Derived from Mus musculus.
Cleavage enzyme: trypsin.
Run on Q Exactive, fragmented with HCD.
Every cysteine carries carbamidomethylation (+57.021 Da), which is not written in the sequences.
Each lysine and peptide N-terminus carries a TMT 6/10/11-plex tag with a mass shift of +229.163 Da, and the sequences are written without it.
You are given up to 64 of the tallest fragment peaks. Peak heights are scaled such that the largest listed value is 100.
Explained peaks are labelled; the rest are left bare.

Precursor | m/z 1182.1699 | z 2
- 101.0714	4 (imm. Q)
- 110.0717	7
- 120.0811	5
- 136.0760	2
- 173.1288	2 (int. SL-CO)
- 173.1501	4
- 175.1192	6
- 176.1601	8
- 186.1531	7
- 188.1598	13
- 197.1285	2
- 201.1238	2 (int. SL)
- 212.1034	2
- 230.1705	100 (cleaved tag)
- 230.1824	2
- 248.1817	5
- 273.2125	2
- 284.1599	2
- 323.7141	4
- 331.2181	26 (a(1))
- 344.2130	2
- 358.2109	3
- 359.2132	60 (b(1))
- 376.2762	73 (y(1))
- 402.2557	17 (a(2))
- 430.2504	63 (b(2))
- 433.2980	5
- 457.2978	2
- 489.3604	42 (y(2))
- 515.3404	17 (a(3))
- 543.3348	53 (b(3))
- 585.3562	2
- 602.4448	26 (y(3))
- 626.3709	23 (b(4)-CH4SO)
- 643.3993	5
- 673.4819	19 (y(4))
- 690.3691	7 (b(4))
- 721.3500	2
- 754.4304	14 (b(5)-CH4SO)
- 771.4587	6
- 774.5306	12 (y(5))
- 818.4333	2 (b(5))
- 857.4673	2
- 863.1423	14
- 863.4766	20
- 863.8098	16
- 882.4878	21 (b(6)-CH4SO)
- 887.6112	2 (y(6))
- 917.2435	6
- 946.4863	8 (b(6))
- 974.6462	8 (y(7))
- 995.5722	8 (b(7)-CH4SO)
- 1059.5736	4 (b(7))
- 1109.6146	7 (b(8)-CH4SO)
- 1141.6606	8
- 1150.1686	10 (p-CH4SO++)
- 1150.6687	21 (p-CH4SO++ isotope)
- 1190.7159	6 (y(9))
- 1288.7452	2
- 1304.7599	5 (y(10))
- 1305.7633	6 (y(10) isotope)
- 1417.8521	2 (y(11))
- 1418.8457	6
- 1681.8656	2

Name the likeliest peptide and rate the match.
EALM(+15.99)QQLNSESLTALLK
Conf.: 99%

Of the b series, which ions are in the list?
b1, b2, b3, b4, b5, b6 and b7.

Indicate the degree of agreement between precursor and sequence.
Theoretical m/z 1182.1664; mass error +2.9 ppm.

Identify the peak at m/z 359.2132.
m/z 359.2132 is labelled b(1), which refers to the first residue (E), charge 1+.

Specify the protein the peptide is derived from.
Peroxisomal biogenesis factor 3 (Pex3, Q9QXY9), residues 78 to 94.